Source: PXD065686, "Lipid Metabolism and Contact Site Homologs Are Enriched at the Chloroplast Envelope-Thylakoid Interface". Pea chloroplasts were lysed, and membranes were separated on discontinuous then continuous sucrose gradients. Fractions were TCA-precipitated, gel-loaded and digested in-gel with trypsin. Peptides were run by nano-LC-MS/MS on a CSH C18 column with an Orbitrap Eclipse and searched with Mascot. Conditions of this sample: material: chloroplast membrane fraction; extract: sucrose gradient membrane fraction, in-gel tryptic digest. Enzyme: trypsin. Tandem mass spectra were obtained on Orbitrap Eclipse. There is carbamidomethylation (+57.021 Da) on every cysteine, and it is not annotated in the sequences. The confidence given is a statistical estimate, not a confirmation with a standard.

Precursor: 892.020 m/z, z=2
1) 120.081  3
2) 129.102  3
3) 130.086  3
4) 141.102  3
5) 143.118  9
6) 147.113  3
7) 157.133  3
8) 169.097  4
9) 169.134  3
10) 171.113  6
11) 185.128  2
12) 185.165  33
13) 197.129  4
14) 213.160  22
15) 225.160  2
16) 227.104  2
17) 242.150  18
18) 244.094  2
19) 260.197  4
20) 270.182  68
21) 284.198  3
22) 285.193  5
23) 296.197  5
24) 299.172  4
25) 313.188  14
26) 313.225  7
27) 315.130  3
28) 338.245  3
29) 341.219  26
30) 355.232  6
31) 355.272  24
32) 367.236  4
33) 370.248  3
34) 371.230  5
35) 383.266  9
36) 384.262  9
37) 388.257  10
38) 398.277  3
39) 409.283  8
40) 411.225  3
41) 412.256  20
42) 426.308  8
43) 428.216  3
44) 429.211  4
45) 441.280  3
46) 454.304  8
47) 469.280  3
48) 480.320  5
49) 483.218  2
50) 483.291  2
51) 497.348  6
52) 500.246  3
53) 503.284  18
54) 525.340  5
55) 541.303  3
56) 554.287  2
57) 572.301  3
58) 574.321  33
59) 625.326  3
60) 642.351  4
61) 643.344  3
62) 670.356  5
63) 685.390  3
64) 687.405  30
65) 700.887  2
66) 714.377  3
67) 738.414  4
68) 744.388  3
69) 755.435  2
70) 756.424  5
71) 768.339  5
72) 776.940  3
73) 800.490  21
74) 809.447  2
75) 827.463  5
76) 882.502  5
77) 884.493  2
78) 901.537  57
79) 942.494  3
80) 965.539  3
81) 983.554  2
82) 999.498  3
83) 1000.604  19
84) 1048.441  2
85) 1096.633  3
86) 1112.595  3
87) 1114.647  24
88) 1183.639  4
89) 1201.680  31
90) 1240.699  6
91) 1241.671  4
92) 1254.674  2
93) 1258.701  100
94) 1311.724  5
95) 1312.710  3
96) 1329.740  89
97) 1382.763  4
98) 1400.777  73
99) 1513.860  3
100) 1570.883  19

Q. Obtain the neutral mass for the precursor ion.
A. 1782.025 Da. Working: subtract the proton mass 1.00728 from the m/z, then multiply by 2.

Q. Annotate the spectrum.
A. 147.113 = y(1) | 260.197 = y(2) | 388.257 = y(3) | 503.284 = y(4) | 574.321 = y(5) | 687.405 = y(6) | 800.490 = y(7) | 901.537 = y(8) | 1000.604 = y(9) | 1114.647 = y(10) | 1201.680 = y(11) | 1258.701 = y(12) | 1329.740 = y(13) | 1400.777 = y(14) | 700.887 = y(14)^2 | 1513.860 = y(15) | 1570.883 = y(16) | 213.160 = b(2) | 270.182 = b(3) | 383.266 = b(4) | 454.304 = b(5) | 525.340 = b(6) | 882.502 = b(10) | 983.554 = b(11) | 1096.633 = b(12) | 129.102 = y(1)-18 | 130.086 = y(1)-17 | 370.248 = y(3)-18 | 371.230 = y(3)-17 | 1240.699 = y(12)-18 | 1241.671 = y(12)-17 | 1311.724 = y(13)-18 | 1312.710 = y(13)-17 | 1382.763 = y(14)-18 | 776.940 = y(16)-18^2 | 965.539 = b(11)-18 | 185.165 = a(2) | 355.272 = a(4) | 426.308 = a(5) | 497.348 = a(6) | 143.118 = internal GL-28 | 157.133 = internal LA-28 | 171.113 = internal GL | 185.128 = internal LA | 242.150 = internal QI | 244.094 = internal DQ | 313.188 = internal GLAA | 315.130 = internal ADQ | 341.219 = internal VGLA | 428.216 = internal LADQ

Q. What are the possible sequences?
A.
1. IVGLAAGSNVTLLADQIK, secure, 99%

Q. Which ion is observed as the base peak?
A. m/z 1258.701 is y(12): the last 12 residues (GSNVTLLADQIK), charge 1+.